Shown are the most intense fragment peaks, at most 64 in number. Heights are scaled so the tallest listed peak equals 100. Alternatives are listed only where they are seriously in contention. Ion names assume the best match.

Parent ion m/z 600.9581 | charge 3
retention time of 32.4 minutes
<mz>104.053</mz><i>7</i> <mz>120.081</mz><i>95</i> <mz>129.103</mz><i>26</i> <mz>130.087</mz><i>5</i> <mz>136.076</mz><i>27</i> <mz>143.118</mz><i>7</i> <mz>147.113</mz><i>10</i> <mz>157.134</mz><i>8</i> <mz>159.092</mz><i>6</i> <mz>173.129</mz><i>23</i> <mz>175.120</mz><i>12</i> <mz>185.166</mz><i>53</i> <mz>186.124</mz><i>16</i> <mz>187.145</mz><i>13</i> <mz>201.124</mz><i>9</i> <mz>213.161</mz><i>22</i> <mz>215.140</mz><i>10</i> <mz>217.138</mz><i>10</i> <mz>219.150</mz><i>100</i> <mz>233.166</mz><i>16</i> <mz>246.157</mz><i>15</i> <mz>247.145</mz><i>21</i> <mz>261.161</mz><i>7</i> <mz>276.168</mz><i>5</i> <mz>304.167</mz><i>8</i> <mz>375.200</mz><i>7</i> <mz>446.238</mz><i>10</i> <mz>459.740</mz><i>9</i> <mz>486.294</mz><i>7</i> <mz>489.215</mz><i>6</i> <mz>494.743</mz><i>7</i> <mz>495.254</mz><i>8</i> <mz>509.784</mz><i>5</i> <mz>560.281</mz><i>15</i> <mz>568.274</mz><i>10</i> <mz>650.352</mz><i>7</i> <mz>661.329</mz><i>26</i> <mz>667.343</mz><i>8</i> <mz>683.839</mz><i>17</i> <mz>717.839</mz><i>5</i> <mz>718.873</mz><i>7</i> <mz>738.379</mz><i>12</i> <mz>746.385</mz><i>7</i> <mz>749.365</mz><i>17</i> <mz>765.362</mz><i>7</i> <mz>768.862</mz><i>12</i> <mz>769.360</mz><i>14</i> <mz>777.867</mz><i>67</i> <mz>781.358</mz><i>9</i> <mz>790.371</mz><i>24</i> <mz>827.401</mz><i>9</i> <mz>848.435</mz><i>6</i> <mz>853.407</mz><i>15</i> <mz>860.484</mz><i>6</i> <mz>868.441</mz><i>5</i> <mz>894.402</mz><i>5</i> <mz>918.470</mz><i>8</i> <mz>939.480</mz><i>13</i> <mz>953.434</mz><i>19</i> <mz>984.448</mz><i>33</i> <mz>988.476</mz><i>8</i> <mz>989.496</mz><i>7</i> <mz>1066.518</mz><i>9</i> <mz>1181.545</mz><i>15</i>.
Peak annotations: a(2) 219.150; imm. F 120.081; y(14)++ 777.867; imm. Y 136.076; y(6) 661.329; y(7) 790.371; b(2) 247.145; y(8) 953.434; y(12)++ 683.839; internal-GK 186.124; y(5) 560.281; y(2) 246.157; y(10) 1181.545; b(14)-H2O++ 769.360; y(1) 175.120; y(14)-H2O++ 768.862; y(4) 446.238; y(15)++ 827.401; y(9) 1066.518; b(3) 304.167; imm. M 104.053; y(3) 375.200; b(8) 848.435; a(3) 276.168
Best match: FVGMGKDLYETNAEAR
Confidence in the match: firm
Modified residues: none
Matched intensity: 55%
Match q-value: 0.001
Cleavage: one end was not made by the enzyme
Order taken from the database: G5-K6

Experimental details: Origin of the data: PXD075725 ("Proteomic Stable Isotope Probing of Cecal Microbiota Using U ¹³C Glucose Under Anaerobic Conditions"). Recorded for this sample: organism: mouse cecal microbiota; treatment: 100% U-13C glucose labelling; medium: deoxygenated M9 medium with 0.3 g/L sodium thioglycolate; setting: anaerobic incubation. The protein sample was treated with trypsin for digestion. Fragment spectra were generated by HCD and measured on Orbitrap Fusion Lumos.